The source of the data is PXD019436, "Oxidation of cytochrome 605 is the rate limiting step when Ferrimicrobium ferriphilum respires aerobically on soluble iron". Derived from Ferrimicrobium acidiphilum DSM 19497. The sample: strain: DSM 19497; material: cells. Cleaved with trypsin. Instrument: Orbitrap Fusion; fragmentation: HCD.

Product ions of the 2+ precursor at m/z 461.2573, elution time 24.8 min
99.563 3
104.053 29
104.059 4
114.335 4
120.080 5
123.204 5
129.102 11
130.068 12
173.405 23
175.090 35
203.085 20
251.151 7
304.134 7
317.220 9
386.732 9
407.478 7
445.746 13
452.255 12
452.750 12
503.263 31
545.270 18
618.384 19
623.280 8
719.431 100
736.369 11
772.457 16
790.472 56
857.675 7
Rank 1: MATSLTGLK, probability 0.98
Precursor mass error: -0.1 ppm
Share of listed intensity explained: 68%
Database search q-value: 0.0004
Protein match: Lipoprotein (FEAC_11280, A0A0D8FV87)
Location: 167-175
Measured neutral mass: 920.500 Da
Fragment assignments: immonium M = 104.053, y(1)-H2O = 129.102, a(2) = 175.090, b(2) = 203.085, b(3) = 304.134, y(3) = 317.220, y(8)-H2O²⁺ = 386.732, precursor-H2O²⁺ = 452.255, precursor-NH3²⁺ = 452.750, y(6) = 618.384, y(7) = 719.431, y(8)-H2O = 772.457, y(8) = 790.472